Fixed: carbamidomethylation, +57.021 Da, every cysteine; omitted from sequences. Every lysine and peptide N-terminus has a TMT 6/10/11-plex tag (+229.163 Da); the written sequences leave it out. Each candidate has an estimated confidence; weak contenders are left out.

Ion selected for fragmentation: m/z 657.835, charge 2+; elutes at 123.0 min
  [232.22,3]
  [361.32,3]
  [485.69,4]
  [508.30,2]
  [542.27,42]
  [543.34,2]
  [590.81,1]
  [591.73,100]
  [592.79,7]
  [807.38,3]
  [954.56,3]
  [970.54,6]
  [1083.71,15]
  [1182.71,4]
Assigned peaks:
1083.71 → b7
970.54 → b6
1182.71 → b8
954.56 → y8
807.38 → b5
232.22 → y2
361.32 → b1
508.30 → y4
Leading candidate: MPYGEYLVN
Confidence in the match: fairly confident
Other possibilities: n/a
Mods: only the fixed ones
Elemental formula: C58[13C]4H92N11[15N]O17S
Share of listed intensity explained: 20%
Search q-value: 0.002
Organism: Paratrimastix pyriformis
Neutral mass: 1313.655 Da

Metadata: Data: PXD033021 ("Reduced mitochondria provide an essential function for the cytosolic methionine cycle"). organism=Paratrimastix pyriformis. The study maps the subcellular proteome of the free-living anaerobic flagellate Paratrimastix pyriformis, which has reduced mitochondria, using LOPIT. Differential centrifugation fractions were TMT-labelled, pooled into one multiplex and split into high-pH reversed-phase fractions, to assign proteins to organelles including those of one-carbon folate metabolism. Experimental condition: material: cells; tmt channels: differential centrifugation subcellular fractions (LOPIT). The sample was digested using trypsin. Instrument = Orbitrap Fusion; fragmentation = CID. Fragment masses are of low resolution, good to about 0.5 m/z.